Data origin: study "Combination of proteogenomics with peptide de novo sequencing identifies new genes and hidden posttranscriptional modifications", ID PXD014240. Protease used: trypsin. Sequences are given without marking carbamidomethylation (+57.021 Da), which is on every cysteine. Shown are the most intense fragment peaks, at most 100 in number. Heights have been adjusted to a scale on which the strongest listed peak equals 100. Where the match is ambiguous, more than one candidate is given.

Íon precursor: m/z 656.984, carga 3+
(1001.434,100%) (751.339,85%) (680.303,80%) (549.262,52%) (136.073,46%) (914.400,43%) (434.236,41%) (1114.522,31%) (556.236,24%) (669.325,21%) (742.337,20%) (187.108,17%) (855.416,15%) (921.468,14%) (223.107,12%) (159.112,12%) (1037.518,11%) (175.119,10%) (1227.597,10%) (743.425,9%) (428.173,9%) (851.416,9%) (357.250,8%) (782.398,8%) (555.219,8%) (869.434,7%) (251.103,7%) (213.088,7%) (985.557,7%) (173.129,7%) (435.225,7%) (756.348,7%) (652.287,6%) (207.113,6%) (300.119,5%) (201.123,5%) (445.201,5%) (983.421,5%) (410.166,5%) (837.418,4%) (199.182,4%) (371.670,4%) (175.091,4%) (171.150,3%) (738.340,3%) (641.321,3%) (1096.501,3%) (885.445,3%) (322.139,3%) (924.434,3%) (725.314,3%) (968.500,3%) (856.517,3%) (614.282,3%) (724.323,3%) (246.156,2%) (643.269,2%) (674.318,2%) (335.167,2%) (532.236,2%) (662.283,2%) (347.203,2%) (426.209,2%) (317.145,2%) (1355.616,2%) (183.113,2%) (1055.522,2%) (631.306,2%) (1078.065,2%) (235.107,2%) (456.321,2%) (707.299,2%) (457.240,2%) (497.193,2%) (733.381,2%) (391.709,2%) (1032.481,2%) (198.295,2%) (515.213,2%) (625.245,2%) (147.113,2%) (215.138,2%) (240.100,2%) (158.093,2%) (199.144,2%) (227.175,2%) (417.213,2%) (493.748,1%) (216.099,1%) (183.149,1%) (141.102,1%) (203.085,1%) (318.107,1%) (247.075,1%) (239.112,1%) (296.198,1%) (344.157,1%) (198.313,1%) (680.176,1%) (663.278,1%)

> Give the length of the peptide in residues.
It contains 18 residues.

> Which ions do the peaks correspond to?
  175.12 y1
  246.16 y2
  347.20 y3
  434.24 y4
  549.26 y5
  680.30 y6
  751.34 y7
  914.40 y8
  1001.43 y9
  1114.52 y10
  1227.60 y11
  187.11 b2
  614.28 b6
  742.34 b7
  855.42 b8
  968.50 b9
  1055.52 b10
  158.09 y1-NH3
  417.21 y4-NH3
  532.24 y5-NH3
  662.28 y6-H2O
  663.28 y6-NH3
  983.42 y9-H2O
  1096.50 y10-H2O
  669.33 y12-H2O++
  724.32 b7-H2O
  725.31 b7-NH3
  837.42 b8-H2O
  1037.52 b10-H2O
  159.11 a2
  173.13 int(LS-CO)
  175.09 int(AM-CO)
  183.11 int(LS-H2O)
  199.18 int(LL-CO)
  201.12 int(LS)
  203.09 int(AM)
  207.11 int(YA-CO)
  213.09 int(PD)
  216.10 int(SQ)
  223.11 int(SY-CO)
  227.18 int(LL)
  235.11 int(YA)
  247.08 int(MD)
  251.10 int(SY)
  300.12 int(SPD)
  322.14 int(SYA)
  344.16 int(SQQ)
  435.23 int(LSYA)
  457.24 int(SQQL)
  556.24 int(PDSQQ)

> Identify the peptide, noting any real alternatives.
VSPDSQQLLSYAMDSTAR
Assignment confidence: 99%
Probable co-eluting peptide: VVLSEDGNAVEISAEVPIK (3+, m/z 657.02): y1 147.11, b2 199.14, y3 357.25, y4 456.32, y7 743.43, y8 856.52, y9 985.56